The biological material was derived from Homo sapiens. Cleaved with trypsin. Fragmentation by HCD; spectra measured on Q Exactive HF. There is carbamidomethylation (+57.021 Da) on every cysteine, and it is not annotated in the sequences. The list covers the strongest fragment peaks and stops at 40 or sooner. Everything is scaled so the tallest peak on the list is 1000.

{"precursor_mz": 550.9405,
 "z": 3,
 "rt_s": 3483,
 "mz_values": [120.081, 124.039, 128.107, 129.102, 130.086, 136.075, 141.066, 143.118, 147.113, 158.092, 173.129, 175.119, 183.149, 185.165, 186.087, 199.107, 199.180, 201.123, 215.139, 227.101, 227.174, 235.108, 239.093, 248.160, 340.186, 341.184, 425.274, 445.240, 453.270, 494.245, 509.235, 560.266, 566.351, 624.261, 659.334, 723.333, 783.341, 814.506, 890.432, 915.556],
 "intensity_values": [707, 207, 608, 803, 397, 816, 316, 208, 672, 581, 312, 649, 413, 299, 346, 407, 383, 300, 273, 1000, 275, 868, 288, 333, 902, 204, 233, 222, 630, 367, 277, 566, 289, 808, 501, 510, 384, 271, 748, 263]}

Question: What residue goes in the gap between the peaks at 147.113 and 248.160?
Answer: The gap is 101.047, which matches threonine (T), residue mass 101.048.

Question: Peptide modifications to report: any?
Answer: Yes, this peptide carries oxidation on M9 and oxidation on M13.

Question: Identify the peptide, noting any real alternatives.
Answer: IPELLASGM(ox)VDNM(ox)TK
How sure: 0.99
Also possible: none

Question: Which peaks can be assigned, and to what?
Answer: y1 +K (147.113); y2 +T (248.160); y4 +NM(ox) (509.235); y5 +D (624.261); y6 +V (723.333); b3 +IPE (340.186); b4 +L (453.270); b5 +L (566.351); y1-H2O (129.102); y1-NH3 (130.086); y4-CH4SO (445.240); y5-CH4SO (560.266); y6-CH4SO (659.334); a2 (183.149); a4 (425.274)

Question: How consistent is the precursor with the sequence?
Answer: m/z calculated: 550.9408. Resulting error: -0.5 ppm.

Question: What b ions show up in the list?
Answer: b3, b4 and b5.

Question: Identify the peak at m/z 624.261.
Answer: The m/z 624.261 peak is y5, meaning the last 5 residues (DNMTK), charge 1+.